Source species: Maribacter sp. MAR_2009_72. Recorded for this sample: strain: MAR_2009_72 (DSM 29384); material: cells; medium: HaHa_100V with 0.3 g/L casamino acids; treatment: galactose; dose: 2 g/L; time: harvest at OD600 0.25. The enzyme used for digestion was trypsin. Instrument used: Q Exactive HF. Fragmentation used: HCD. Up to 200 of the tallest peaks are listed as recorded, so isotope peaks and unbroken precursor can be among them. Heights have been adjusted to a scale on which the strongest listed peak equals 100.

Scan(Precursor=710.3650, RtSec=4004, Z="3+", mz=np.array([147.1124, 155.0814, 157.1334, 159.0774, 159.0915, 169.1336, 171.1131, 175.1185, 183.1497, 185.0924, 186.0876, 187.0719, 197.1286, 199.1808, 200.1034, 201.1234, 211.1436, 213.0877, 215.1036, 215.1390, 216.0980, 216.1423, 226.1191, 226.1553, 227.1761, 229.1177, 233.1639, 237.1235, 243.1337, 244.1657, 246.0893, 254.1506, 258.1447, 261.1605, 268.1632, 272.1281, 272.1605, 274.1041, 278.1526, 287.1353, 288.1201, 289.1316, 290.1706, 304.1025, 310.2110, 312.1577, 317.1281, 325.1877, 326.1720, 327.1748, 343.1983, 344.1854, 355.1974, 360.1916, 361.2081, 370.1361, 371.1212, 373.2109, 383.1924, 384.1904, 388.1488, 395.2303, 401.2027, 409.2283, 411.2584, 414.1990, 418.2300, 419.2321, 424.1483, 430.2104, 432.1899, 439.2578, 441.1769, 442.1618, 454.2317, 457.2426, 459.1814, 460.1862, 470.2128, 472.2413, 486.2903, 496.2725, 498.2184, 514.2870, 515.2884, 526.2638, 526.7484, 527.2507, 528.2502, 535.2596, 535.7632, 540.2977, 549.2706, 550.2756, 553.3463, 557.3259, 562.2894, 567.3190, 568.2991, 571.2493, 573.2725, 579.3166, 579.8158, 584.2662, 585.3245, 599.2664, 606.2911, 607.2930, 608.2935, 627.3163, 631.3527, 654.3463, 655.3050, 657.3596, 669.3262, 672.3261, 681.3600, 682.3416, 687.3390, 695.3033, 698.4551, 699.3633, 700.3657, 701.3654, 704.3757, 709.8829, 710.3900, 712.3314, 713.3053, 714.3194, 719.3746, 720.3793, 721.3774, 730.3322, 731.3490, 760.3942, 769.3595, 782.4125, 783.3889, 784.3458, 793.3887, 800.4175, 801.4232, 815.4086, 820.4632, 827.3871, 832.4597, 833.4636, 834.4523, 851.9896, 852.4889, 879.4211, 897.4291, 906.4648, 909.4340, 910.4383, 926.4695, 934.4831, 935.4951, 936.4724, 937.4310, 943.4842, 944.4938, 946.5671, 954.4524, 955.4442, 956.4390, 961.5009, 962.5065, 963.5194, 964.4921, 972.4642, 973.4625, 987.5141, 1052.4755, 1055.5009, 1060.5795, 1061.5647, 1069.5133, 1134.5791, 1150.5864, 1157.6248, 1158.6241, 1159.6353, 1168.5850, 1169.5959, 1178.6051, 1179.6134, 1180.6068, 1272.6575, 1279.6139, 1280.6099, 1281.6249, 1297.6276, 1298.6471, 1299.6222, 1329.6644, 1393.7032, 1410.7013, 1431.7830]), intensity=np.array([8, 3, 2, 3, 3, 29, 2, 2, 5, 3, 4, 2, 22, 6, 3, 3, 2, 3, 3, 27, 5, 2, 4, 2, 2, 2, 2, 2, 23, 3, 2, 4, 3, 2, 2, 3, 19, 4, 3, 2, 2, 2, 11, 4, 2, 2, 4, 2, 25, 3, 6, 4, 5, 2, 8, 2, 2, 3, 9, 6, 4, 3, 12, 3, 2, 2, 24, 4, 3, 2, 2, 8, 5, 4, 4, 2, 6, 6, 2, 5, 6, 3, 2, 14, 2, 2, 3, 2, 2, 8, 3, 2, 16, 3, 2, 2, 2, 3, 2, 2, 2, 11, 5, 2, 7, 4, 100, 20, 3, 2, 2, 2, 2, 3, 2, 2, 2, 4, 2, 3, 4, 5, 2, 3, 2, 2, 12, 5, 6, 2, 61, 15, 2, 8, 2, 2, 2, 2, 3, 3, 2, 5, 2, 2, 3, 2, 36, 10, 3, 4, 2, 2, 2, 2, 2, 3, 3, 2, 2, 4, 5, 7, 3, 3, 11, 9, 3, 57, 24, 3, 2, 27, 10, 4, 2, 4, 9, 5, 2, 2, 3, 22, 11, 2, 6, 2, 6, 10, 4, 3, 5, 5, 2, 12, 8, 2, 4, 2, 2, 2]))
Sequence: IETGIANTGDPVEIIGMGAE[Methyl]K
Conf.: very likely, 90%
Modified residues: methylation on E20
Chemical formula: C91H153N23O33S
Mass error: +0.5 ppm
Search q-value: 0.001
Protein: Elongation factor Tu (tuf, A0A1H4J9K4)
Observed mass: 2128.073 Da
Order not shown by the fragments: I1-E2
Peaks accounted for:
m/z 147.1124: y_1
m/z 159.0774: TG internal
m/z 169.1336: PV-CO internal
m/z 171.1131: GI internal
m/z 185.0924: DP-CO internal
m/z 186.0876: AN internal
m/z 197.1286: PV internal
m/z 199.1808: II-CO internal
m/z 201.1234: VE-CO internal
m/z 213.0877: DP internal
m/z 215.1036: AE[Methyl] internal
m/z 215.1390: a_2
m/z 216.0980: NT internal
m/z 216.1423: a_2 iso1
m/z 227.1761: II internal
m/z 229.1177: VE internal
m/z 243.1337: b_2
m/z 246.0893: GMG internal
m/z 272.1605: y_2-H2O
m/z 274.1041: TGD internal
m/z 287.1353: ANT internal
m/z 288.1201: ETG internal
m/z 290.1706: y_2
m/z 312.1577: DPV internal
m/z 317.1281: GMGA internal
m/z 326.1720: b_3-H2O
m/z 327.1748: b_3-H2O iso1
m/z 343.1983: y_3-H2O
m/z 344.1854: b_3
m/z 360.1916: y_7++
m/z 361.2081: y_3
m/z 373.2109: a_4
m/z 383.1924: b_4-H2O
m/z 388.1488: NTGD internal
m/z 401.2027: b_4
m/z 418.2300: y_4
m/z 419.2321: y_4 iso1
m/z 439.2578: PVEI internal
m/z 486.2903: a_5
m/z 496.2725: b_5-H2O
m/z 514.2870: b_5
m/z 515.2884: b_5 iso1
m/z 549.2706: y_5
m/z 550.2756: y_5 iso1
m/z 557.3259: a_6
m/z 567.3190: b_6-H2O
m/z 579.3166: y_11++
m/z 579.8158: y_11++ iso1
m/z 585.3245: b_6
m/z 606.2911: y_6
m/z 607.2930: y_6 iso1
m/z 608.2935: y_6 iso2
m/z 681.3600: b_7-H2O
m/z 682.3416: b_7-NH3
m/z 699.3633: b_7
m/z 700.3657: b_7 iso1
m/z 701.3654: y_7-H2O
m/z 719.3746: y_7
m/z 720.3793: y_7 iso1
m/z 721.3774: y_7 iso2
m/z 783.3889: b_8-NH3
m/z 800.4175: b_8
m/z 801.4232: b_8 iso1
m/z 832.4597: y_8
m/z 833.4636: y_8 iso1
m/z 943.4842: y_9-H2O
m/z 944.4938: y_9-H2O iso1
m/z 954.4524: b_10-H2O
m/z 955.4442: b_10-NH3
m/z 956.4390: b_10-NH3 iso1
m/z 961.5009: y_9
m/z 962.5065: y_9 iso1
m/z 972.4642: b_10
m/z 973.4625: b_10 iso1
m/z 1060.5795: y_10
m/z 1069.5133: b_11
m/z 1157.6248: y_11
m/z 1158.6241: y_11 iso1
m/z 1159.6353: y_11 iso2
m/z 1168.5850: b_12
m/z 1169.5959: b_12 iso1
m/z 1272.6575: y_12
m/z 1279.6139: b_13-H2O
m/z 1280.6099: b_13-NH3
m/z 1297.6276: b_13
m/z 1329.6644: y_13
m/z 1410.7013: b_14